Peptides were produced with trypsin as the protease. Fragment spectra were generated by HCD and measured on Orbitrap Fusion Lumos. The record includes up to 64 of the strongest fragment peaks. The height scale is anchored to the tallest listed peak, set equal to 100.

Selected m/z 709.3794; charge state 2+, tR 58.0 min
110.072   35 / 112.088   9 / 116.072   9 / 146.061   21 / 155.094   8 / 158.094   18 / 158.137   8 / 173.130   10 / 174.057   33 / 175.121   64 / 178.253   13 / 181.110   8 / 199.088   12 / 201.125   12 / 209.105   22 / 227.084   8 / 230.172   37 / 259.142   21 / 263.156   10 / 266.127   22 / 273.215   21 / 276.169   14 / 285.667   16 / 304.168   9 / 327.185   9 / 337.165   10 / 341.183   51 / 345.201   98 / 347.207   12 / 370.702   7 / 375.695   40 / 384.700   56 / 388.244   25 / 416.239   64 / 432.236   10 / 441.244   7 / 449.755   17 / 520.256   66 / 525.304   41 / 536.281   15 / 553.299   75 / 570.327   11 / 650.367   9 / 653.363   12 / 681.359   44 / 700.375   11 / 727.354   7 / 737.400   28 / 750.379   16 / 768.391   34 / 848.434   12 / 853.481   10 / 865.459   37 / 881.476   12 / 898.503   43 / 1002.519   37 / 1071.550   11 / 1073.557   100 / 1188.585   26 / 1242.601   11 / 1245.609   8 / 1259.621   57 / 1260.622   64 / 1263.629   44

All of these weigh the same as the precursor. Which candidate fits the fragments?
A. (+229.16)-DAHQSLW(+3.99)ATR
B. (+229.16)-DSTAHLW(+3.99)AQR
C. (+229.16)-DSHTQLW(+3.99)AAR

A fits best. Compare the matched b and y ions: 18 for A, 4 for B and 4 for C.

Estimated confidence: strong
Annotation: 110.072 = immonium H | 112.088 = immonium R-NH3 | 158.094 = y1-NH3 | 173.130 = internal SL-CO | 175.121 = y1 | 181.110 = internal AH-CO | 201.125 = internal SL | 209.105 = internal AH | 230.172 = tag ion | 259.142 = y2-NH3 | 266.127 = internal HQ | 276.169 = y2 | 304.168 = internal LW(+3.99) | 337.165 = internal AHQ | 345.201 = b1 | 347.207 = y3 | 375.695 = b5-H2O++ | 384.700 = b5++ | 388.244 = a2 | 416.239 = b2 | 432.236 = b6-H2O++ | 441.244 = b6++ | 520.256 = y4-NH3 | 525.304 = a3 | 536.281 = b7++ | 553.299 = b3 | 650.367 = y5 | 653.363 = a4 | 681.359 = b4 | 700.375 = parent-H2O++ | 737.400 = y6 | 750.379 = b5-H2O | 768.391 = b5 | 848.434 = y7-NH3 | 853.481 = a6 | 865.459 = y7 | 881.476 = b6 | 1002.519 = y8 | 1071.550 = b7 | 1073.557 = y9